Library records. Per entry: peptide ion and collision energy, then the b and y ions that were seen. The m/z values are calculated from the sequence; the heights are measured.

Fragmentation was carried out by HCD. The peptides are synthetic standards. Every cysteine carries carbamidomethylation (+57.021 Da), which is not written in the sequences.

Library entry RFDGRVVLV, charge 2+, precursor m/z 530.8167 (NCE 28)
118.086	10	y1
231.170	25	y2
304.177	4	b2
316.667	21	b5^2
330.239	2	y3
366.201	16	b6^2
415.735	38	b7^2
419.204	98	b3
472.277	57	b8^2
642.430	100	y6
757.457	15	y7
904.525	28	y8

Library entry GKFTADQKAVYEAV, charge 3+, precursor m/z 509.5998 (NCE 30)
118.086	100	y1
186.124	35	b2
189.123	58	y2
333.192	13	b3
434.240	11	b4
474.251	13	b9^2
505.277	13	b5
523.785	22	b10^2
605.317	22	b11^2
620.304	23	b6
669.838	23	b12^2
705.357	19	b13^2
748.362	9	b7
876.457	7	b8
947.495	9	b9
1046.563	9	b10

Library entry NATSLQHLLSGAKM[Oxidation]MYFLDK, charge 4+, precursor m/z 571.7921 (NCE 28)
147.113	19	y1
186.087	29	b2
262.140	11	y2
287.135	5	b3
375.224	6	y3
388.193	9	y9^3
522.292	3	y4
546.267	6	y8^2
557.286	12	y14^3
581.785	2	y9^2
599.972	2	y15^3
610.296	9	y10^2
637.667	14	y16^3
653.812	41	y11^2
666.678	57	y17^3
685.356	7	y5
700.360	100	y18^3
710.354	37	y12^2
713.352	8	b19^3
724.039	11	y19^3
766.896	15	y13^2
835.426	20	y14^2
899.455	14	y15^2
955.997	6	y16^2
963.431	8	y7

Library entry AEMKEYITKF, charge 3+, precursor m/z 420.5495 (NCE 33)
166.086	100	y1
201.087	52	b2
294.181	70	y2
295.136	3	b5^2
395.229	76	y3
464.761	16	y7^2
508.313	22	y4
530.281	11	y8^2
589.265	22	b5
752.328	11	b6
800.419	23	y6
928.514	16	y7

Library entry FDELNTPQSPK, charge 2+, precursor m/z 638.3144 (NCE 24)
147.113	13	y1
244.166	35	y2
263.103	63	b2
331.198	23	y3
392.145	62	b3
505.229	32	b4
556.309	100	y5
619.272	30	b5
657.357	53	y6
720.320	23	b6
771.400	96	y7
884.484	40	y8
1013.526	44	y9

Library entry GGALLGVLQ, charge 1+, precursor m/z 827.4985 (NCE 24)
147.076	6	y1
186.087	1	b3
260.160	11	y2
299.171	13	b4
359.229	3	y3
412.255	18	b5
416.250	16	y4
469.277	21	b6
529.334	16	y5
568.345	100	b7
642.419	5	y6
681.429	50	b8
713.456	1	y7